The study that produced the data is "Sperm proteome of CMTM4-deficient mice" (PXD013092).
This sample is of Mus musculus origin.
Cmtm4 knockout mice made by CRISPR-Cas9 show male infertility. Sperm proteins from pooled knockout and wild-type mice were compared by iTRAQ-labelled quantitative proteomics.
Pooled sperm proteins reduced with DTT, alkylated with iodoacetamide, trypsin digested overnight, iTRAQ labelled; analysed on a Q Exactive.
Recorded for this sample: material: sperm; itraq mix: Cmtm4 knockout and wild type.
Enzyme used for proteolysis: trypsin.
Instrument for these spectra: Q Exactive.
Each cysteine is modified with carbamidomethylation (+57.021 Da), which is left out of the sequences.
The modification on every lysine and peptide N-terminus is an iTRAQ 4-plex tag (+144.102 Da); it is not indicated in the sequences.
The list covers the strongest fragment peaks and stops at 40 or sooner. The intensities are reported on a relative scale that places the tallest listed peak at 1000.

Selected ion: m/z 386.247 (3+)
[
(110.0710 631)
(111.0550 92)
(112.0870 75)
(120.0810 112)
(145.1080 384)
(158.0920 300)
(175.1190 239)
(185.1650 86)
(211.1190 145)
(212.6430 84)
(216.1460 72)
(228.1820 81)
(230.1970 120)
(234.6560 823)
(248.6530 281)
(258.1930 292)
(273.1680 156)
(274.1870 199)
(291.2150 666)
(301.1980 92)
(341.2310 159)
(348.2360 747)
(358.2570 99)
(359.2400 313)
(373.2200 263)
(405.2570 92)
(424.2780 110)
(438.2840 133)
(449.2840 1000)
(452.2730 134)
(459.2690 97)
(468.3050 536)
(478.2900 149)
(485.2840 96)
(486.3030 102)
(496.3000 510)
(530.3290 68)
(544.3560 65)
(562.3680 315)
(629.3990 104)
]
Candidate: LTHVLTGK
Confidence in the match: firm
Could also be: nothing close
Formula: C47[13C]6H93N13[15N]2O13
Calculated monoisotopic mass: 1155.7219 Da
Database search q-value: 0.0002
From protein: Stromal cell-derived factor 2-like protein 1 (Sdf2l1, Q9ESP1)
Residues: 106-113
Residues whose order the peaks leave open: none
Labelled peaks: immonium H (110.0710) | whole tag (145.1080) | a1 (230.1970) | b3++ (248.6530) | b1 (258.1930) | y1-NH3 (274.1870) | y1 (291.2150) | b2-H2O (341.2310) | y2 (348.2360) | b2 (359.2400) | b6++ (405.2570) | y3 (449.2840) | a3 (468.3050) | b3-H2O (478.2900) | b3 (496.3000) | y4-H2O (544.3560) | y4 (562.3680)